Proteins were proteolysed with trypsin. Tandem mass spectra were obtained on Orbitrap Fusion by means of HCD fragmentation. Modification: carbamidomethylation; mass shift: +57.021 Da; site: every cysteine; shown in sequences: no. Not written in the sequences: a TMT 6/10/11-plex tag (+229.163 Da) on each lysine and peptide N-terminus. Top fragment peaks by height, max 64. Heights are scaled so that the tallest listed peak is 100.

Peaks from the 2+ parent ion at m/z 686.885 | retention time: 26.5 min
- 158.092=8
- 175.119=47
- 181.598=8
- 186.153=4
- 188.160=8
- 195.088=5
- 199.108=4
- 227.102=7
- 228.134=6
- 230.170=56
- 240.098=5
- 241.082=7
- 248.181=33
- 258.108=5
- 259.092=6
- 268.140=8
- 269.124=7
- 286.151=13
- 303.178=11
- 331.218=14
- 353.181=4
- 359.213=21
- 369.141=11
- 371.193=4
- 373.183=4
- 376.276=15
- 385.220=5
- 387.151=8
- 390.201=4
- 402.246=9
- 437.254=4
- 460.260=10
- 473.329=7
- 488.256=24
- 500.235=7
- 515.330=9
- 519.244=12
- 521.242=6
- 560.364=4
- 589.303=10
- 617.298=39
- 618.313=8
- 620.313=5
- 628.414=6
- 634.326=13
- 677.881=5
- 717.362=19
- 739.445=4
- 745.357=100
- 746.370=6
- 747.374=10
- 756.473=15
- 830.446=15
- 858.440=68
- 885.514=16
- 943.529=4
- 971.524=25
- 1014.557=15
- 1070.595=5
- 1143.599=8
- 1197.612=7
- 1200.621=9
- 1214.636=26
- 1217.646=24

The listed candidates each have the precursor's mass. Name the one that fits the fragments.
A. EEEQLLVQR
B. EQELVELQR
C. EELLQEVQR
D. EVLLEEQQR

It is A, EEEQLLVQR.

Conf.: high, 99%
Fragment annotation: 745.36 b4 | 858.44 b5 | 230.17 intact tag | 175.12 y1 | 617.30 b3 | 971.52 b6 | 488.26 b2 | 359.21 b1 | 717.36 a4 | 885.51 y7 | 756.47 y6 | 830.45 a5 | 1014.56 y8 | 331.22 a1 | 286.15 y2-NH3 | 369.14 int(EEQ-H2O) | 303.18 y2 | 589.30 a3 | 460.26 a2 | 402.25 y3 | 515.33 y4 | 158.09 y1-NH3 | 387.15 int(EEQ) | 241.08 int(EE-H2O) | 500.24 int(EEQL) | 228.13 int(VQ) | 259.09 int(EE) | 628.41 y5 | 240.10 int(EQ-H2O) | 1070.60 b7 | 258.11 int(EQ) | 385.22 y3-NH3 | 677.88 precursor-H2O^2 | 943.53 a6 | 739.45 y6-NH3 | 353.18 int(EQL-H2O) | 371.19 int(EQL)